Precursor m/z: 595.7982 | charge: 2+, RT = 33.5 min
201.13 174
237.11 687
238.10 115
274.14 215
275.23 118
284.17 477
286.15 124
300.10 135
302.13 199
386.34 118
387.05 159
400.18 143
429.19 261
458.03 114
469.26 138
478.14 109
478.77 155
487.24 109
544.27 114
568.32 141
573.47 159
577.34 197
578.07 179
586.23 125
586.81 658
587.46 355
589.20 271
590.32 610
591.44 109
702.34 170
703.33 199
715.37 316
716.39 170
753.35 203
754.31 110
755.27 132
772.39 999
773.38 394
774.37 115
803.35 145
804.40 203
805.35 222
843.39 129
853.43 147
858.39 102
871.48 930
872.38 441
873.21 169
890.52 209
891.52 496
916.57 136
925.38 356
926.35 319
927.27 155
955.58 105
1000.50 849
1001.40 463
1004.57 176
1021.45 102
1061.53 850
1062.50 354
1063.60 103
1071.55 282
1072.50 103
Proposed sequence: KGVDSVEGVEAT
Estimated probability: 99%
Modifications: none | Explained intensity: 42% | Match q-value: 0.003 | Neutral mass: 1189.582 Da | Termini: one end was not made by the enzyme | Stretches of unproven order: G2-D4, V6-E7
Peak labels:
y3-H2O: 302.13
b4: 400.18
b5-H2O: 469.26
b5: 487.24
b6-H2O: 568.32
p-H2O++: 586.81
b7: 715.37
b7 M+1: 716.39
b8-NH3: 755.27
b8: 772.39
b8 M+1: 773.38
b9-H2O: 853.43
b9: 871.48
b9 M+1: 872.38
b10: 1000.50
b10 M+1: 1001.40
y11: 1062.50
y11 M+1: 1063.60
b11: 1071.55
b11 M+1: 1072.50

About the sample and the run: Sample organism: Arabidopsis thaliana. Conditions of this sample: genotype: DCS5 overexpression (YFP tag); treatment: immunoprecipitation bait DCS5 (YFP tag). Enzyme used for proteolysis: trypsin. Mass spectrometer Orbitrap Fusion, fragmentation HCD. The fragment scans are low resolution (about ±0.5 m/z).